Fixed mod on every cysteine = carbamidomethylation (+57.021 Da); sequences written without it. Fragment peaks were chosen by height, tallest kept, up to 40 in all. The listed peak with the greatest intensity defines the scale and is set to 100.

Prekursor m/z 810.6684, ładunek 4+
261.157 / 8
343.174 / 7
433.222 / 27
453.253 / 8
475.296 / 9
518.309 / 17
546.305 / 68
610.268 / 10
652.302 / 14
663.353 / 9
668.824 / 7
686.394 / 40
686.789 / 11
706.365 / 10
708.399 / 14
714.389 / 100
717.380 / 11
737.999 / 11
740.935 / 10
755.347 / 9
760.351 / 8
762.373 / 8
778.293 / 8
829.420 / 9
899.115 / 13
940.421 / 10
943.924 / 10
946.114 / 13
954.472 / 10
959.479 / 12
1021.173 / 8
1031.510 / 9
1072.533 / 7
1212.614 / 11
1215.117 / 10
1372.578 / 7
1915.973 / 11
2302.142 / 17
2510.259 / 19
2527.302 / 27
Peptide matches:
1. REFIPAPQGTNILFAFFAQHFTHQFFK	very likely
Intensity explained: 39% | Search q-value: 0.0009 | Protein: Prostaglandin G/H synthase 1 (Ptgs1, P22437) | Taxon: Mus musculus | Measured neutral mass: 3238.644 Da
Ion assignments: 706.365: y5+ | 1915.973: y15+ | 1215.117: y20++ | 433.222: b3+ | 546.305: b4+ | 714.389: b6+ | 518.309: a4+

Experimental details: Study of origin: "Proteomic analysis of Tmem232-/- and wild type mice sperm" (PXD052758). Species: Mus musculus. Enzymatic digestion was performed using trypsin. Run on timsTOF Pro. Peaks come from MaxQuant's processed lists, in which most multiply charged fragments are given as 1+.